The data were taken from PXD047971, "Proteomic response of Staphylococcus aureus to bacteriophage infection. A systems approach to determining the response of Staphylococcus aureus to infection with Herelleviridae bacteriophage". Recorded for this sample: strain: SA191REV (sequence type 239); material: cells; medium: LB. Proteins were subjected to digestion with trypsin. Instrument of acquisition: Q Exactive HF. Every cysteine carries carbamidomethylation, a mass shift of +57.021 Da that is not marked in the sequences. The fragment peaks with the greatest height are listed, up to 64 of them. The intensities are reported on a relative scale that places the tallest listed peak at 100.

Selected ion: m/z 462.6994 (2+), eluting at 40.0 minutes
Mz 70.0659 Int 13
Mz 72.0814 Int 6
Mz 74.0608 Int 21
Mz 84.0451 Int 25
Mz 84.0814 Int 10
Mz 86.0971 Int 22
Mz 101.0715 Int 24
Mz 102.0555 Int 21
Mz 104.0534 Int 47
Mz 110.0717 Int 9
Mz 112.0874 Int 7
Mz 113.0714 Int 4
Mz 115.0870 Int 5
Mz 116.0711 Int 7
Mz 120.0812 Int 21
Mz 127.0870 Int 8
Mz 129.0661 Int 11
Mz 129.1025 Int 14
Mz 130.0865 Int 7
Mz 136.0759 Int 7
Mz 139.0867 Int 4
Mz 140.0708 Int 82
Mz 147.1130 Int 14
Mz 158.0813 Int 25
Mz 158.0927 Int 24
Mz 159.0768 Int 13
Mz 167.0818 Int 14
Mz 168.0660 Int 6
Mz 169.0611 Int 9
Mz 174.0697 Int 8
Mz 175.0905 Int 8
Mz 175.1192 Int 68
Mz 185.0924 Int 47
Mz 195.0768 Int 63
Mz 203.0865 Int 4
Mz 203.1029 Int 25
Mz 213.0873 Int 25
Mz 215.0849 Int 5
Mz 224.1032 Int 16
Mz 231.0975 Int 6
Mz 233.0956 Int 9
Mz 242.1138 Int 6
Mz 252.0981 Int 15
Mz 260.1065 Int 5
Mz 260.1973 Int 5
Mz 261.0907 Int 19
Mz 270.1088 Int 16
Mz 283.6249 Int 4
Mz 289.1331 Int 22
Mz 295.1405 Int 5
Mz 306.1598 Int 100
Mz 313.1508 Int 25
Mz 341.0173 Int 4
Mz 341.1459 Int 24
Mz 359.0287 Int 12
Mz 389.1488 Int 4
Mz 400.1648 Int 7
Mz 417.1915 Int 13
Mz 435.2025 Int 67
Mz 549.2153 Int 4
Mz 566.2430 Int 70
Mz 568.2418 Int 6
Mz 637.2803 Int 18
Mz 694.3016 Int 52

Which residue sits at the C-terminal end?
It is arginine (R).

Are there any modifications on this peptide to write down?
Negative.

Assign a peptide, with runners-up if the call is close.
{"ETGAMEMR": 0.99}

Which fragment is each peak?
y2 306.1598
y4 566.2430
y1 175.1192
y3 435.2025
y6 694.3016
immonium M 104.0534
immonium E-H2O 84.0451
b2-H2O 213.0873
a2 203.1029
y1-NH3 158.0927
b4-H2O 341.1459
internal GA-CO 101.0715
y2-NH3 289.1331
a1 102.0555
immonium T 74.0608
internal ME 261.0907
y5 637.2803
b3-H2O 270.1088
internal TG 159.0768
y3-H2O 417.1915
internal GA 129.0661
internal ME-CO 233.0956
internal AM-CO 175.0905
immonium R-NH3 112.0874
b2 231.0975
internal GAM 260.1065
internal GAME 389.1488
internal AM 203.0865
y4-NH3 549.2153
y4(2+) 283.6249